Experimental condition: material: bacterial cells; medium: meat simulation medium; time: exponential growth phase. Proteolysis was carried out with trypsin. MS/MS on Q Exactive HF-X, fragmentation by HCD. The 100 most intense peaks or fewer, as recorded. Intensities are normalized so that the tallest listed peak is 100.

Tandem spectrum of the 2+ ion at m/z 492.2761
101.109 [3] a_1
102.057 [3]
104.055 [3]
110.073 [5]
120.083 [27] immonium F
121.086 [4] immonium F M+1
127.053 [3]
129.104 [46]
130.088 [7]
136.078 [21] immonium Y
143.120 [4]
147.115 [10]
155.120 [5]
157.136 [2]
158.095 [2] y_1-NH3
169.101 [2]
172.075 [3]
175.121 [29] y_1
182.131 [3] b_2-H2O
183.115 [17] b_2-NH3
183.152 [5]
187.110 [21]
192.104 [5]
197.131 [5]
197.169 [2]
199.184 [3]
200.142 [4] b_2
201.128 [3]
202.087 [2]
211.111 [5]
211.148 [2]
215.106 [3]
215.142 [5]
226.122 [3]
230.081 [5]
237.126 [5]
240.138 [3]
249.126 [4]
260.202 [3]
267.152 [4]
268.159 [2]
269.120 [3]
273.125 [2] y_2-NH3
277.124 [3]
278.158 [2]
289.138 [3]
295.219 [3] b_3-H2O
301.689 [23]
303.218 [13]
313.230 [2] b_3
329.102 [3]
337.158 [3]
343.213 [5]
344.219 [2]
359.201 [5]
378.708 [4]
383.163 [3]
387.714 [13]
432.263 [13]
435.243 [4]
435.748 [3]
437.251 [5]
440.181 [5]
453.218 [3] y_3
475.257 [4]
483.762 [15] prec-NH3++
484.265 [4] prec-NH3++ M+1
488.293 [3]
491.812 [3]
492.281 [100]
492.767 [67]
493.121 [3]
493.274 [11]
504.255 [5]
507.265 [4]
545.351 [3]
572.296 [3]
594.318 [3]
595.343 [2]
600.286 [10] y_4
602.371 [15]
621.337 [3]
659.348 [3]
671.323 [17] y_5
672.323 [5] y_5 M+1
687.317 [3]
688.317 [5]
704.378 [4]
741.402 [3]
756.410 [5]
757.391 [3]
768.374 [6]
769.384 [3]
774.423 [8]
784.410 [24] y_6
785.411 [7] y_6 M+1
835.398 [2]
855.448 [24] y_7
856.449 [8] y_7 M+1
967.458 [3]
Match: KALAFYDR
ID confidence: 99%
Lower-ranked matches: nothing close
Modifications: none; Formula: C46H70N12O12; Mass error: +14.3 ppm; Explained intensity: 29%; From protein: YdcF family protein (RAK27_09555, A0AAW9JWC0); Observed mass: 982.538 Da; Order not fixed by the main ion series: Y6-D7